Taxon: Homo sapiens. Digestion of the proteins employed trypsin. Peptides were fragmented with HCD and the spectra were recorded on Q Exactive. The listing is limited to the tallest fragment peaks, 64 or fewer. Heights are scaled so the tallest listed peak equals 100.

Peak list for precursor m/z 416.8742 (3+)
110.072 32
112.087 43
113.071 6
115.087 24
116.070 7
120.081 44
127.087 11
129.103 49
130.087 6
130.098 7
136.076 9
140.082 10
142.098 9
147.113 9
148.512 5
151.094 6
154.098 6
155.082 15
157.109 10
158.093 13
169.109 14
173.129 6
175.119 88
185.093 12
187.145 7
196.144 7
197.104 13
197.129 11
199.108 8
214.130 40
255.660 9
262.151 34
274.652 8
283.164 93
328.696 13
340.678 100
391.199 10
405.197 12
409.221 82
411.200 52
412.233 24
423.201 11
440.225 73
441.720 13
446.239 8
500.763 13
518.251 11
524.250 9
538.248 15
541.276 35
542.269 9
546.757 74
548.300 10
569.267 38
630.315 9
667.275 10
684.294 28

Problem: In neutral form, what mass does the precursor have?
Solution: It comes to 1247.601 Da, via (m/z − 1.00728) × 3.

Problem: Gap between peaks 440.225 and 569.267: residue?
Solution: Subtraction gives 129.042, which matches the residue mass of glutamate (E) (129.043).

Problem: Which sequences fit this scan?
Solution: RGPEEDRFSR - 0.99

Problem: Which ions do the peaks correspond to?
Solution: 175.119 -> y1 +R, 262.151 -> y2 +S, 409.221 -> y3 +F, 283.164 -> y4^2 +R, 340.678 -> y5^2 +D, 405.197 -> y6^2 +E, 518.251 -> y8^2 +PE, 546.757 -> y9^2 +G, 214.130 -> b2 +RG, 440.225 -> b4 +PE, 569.267 -> b5 +E, 684.294 -> b6 +D, 157.109 -> y1-H2O, 158.093 -> y1-NH3, 548.300 -> y4-NH3, 274.652 -> y4-NH3^2, 538.248 -> y9-NH3^2, 197.104 -> b2-NH3, 423.201 -> b4-NH3, 667.275 -> b6-NH3, 412.233 -> a4, 541.276 -> a5, 411.200 -> precursor-NH3^3, 127.087 -> internal-GP-CO, 155.082 -> internal-GP, 112.087 -> imm. R-NH3, 120.081 -> imm. F

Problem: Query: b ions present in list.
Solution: b2, b4, b5 and b6.

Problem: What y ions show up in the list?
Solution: y1, y2, y3, y4, y5, y6, y8 and y9.

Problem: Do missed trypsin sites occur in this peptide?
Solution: The missed-cleavage count is 2, with no cut after R1 and R7.

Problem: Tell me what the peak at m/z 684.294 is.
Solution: The signal at m/z 684.294 corresponds to b6, namely the first 6 residues (RGPEED), charge 1+.